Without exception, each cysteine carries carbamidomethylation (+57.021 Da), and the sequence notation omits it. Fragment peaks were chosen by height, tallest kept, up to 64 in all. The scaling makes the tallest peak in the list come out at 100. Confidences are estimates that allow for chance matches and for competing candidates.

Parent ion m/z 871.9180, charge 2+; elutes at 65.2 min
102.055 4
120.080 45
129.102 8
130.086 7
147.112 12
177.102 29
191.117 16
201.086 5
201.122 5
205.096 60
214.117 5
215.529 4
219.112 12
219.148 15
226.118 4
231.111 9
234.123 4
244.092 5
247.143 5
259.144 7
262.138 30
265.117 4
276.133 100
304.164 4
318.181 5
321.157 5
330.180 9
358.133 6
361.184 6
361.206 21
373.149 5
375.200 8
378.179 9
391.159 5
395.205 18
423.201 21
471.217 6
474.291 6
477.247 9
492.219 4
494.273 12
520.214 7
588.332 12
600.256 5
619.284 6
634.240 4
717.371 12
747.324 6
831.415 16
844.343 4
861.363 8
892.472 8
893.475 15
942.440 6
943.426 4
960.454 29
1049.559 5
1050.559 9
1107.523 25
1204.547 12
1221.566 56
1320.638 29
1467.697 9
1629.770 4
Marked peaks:
147.112  y1 +K
262.138  y2 +D
361.206  y3 +V
474.291  y4 +I
588.332  y5 +N
717.371  y6 +E
831.415  y7 +N
960.454  y8 +E
1107.523  y9 +F
1221.566  y10 +N
1320.638  y11 +V
1467.697  y12 +F
205.096  b2 +GF
276.133  b3 +A
423.201  b4 +F
129.102  y1-18
130.086  y1-17
942.440  y8-18
943.426  y8-17
1204.547  y10-17
619.284  b6-17
177.102  a2
395.205  a4
191.117  internal-FA-28
214.117  internal-VN
219.112  internal-FA
219.148  internal-FV-28
244.092  internal-EN
247.143  internal-FV
318.181  internal-AFV
358.133  internal-NEN
361.184  internal-FVN
373.149  internal-NFE-18
391.159  internal-NFE
471.217  internal-NENI
102.055  immonium E
120.080  immonium F
Peptide call: GFAFVNFENENIVDK
ID confidence: high
Modifications: none
Explained intensity: 79%
Backbone bonds with an ion: 13 of 14
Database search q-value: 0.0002
Observed mass: 1741.821 Da
Order not shown by the fragments: G1-F2

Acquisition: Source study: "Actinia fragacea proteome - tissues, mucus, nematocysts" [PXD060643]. Species of origin: Actinia fragacea. The sample: extract: SDT buffer protein extract, trypsin digest. The digest was prepared with trypsin. Instrument used: Q Exactive HF.